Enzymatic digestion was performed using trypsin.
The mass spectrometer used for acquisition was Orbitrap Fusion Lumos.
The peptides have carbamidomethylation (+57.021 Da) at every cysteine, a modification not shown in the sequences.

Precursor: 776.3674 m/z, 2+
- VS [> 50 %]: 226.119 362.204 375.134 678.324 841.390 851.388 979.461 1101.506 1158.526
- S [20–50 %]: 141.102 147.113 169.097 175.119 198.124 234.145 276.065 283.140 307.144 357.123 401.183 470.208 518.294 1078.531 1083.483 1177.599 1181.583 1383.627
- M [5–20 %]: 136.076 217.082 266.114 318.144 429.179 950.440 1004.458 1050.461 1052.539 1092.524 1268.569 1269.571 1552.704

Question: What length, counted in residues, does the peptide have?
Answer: Number of residues: 15.

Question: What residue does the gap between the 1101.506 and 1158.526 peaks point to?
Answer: With a residue mass of 57.021, glycine (G) matches the gap of 57.020.

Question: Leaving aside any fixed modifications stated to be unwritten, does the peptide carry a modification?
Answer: The answer is no.

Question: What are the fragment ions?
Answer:
imm Y 136.076
a2 141.102
y1 147.113
b2 169.097
PQ-CO internal 198.124
PQ internal 226.119
y2 234.145
PQG internal 283.140
GPY internal 318.144
y4 362.204
y6 518.294
y7 678.324
y8 841.390
y9 1004.458
y10 1101.506
y11 1158.526
y12-H2O 1268.569
y12-H2O M+1 1269.571
y13 1383.627

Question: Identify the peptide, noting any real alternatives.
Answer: PAPQGPYYCGVGASK
Posterior probability: 99%

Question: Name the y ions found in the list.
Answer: y1, y2, y4, y6, y7, y8, y9, y10, y11 and y13.

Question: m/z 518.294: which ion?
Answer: The identity of the m/z 518.294 peak is y6: the last 6 residues (GVGASK), charge 1+.